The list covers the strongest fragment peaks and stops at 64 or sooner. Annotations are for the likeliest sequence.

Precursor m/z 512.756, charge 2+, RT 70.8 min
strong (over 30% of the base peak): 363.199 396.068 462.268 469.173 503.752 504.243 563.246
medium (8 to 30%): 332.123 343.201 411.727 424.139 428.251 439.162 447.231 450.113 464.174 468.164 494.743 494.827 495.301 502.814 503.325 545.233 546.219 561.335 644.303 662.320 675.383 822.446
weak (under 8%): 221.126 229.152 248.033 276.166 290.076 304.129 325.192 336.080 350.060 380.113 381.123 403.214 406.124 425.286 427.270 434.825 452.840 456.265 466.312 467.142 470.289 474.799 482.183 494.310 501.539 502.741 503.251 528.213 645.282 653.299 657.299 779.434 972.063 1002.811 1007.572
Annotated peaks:
276.17 → y2+ +TR
363.20 → y3+ +S
462.27 → y4+ +V
561.34 → y5+ +V
675.38 → y6+ +N
822.45 → y7+ +F
411.73 → y7++
464.17 → b4+
563.25 → b5+ +V
662.32 → b6+ +V
403.21 → y7-NH3++
332.12 → b3-H2O+
545.23 → b5-H2O+
546.22 → b5-NH3+
644.30 → b6-H2O+
645.28 → b6-NH3+
503.75 → precursor-H2O++
504.24 → precursor-NH3++
Candidate: DSFNVVSTR
Certainty: confident, 99%
Also possible: none found
Mods: none | Calculated mass: 1023.4985 Da | Explained intensity: 49% | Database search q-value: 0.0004 | Neutral mass: 1023.497 Da

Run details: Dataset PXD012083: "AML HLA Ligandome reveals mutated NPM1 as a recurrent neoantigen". The sample is from Homo sapiens. Sample conditions: material: peripheral blood mononuclear cells; clinical group: acute myeloid leukemia; extract: HLA-bound peptides (immunoprecipitation). Protease: none. The fragments were produced by CID.